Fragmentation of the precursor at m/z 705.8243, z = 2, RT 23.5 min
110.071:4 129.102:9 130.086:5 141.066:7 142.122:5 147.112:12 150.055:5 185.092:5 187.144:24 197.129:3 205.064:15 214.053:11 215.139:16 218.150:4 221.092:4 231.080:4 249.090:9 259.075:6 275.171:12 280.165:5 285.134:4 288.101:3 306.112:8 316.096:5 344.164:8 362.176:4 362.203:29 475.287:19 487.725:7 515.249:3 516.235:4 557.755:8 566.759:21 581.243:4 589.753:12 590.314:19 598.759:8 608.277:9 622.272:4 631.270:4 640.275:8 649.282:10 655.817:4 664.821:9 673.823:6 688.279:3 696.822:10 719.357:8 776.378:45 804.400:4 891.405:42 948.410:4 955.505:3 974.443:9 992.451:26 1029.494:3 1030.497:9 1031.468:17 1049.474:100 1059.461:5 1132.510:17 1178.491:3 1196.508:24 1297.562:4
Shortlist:
1. LTM(+15.99)GTDGEDLSGAK (almost certain, 99%)
Modified residues: oxidation on M3
Calculated monoisotopic mass: 1409.6344 Da
Precursor mass error: -0.3 ppm
Explained intensity: 81%
Bond coverage: 13 of 13
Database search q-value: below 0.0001
Precursor neutral mass: 1409.634 Da
Residues whose order the peaks leave open: none
Peak identities: 129.102 y1-H2O | 130.086 y1-NH3 | 147.112 y1 | 187.144 a2 | 197.129 b2-H2O | 205.064 internal-M(+15.99)G | 215.139 b2 | 218.150 y2 | 231.080 internal-TM(+15.99)-H2O | 249.090 internal-TM(+15.99) | 275.171 y3 | 288.101 internal-TM(+15.99)G-H2O | 306.112 internal-TM(+15.99)G | 344.164 b3-H2O | 362.176 b3 | 362.203 y4 | 475.287 y5 | 487.725 y10-H2O(2+) | 516.235 y11-H2O(2+) | 566.759 y12-CH4SO(2+) | 589.753 y12-H2O(2+) | 590.314 y6 | 598.759 y12(2+) | 640.275 y13-H2O(2+) | 649.282 y13(2+) | 673.823 precursor-CH4SO(2+) | 696.822 precursor-H2O(2+) | 719.357 y7 | 776.378 y8 | 891.405 y9 | 974.443 y10-H2O | 992.451 y10 | 1031.468 y11-H2O | 1049.474 y11 | 1132.510 y12-CH4SO | 1178.491 y12-H2O | 1196.508 y12 | 1297.562 y13

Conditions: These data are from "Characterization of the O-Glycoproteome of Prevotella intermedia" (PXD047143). Species: Prevotella intermedia ATCC 25611 = DSM 20706. The sample: strain: ATCC 25611. The protein sample was treated with trypsin for digestion. For these measurements the instrument was Orbitrap Fusion Lumos.